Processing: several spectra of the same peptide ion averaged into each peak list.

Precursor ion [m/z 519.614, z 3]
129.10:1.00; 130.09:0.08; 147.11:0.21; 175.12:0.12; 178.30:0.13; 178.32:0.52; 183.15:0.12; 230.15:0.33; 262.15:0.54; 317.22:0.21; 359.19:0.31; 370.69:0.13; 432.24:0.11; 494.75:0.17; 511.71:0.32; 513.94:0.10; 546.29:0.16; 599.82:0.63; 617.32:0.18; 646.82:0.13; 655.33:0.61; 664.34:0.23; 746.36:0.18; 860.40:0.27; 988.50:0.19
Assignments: y1-H2O 129.10, y1-NH3 130.09, y1 147.11, b2 230.15, y3 317.22, b3 359.19, y4 432.24, y9^2+ 494.75, parent-NH3^3+ 513.94, y5 546.29, y11^2+ 599.82, y6 617.32, y12-H2O^2+ 655.33, y12^2+ 664.34, y7 746.36, y8 860.40, y9 988.50
Suggested sequence: TKEPIKNEANN[Deamidated]GLK
Estimated confidence: 0.98
Runners-up: none
PTMs: deamidation on N11
Calculated mass: 1555.8206 Da
Intensity explained: 71%
Cleavages seen: 10 of 13

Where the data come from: Organism of origin: Escherichia coli. These are HCD spectra.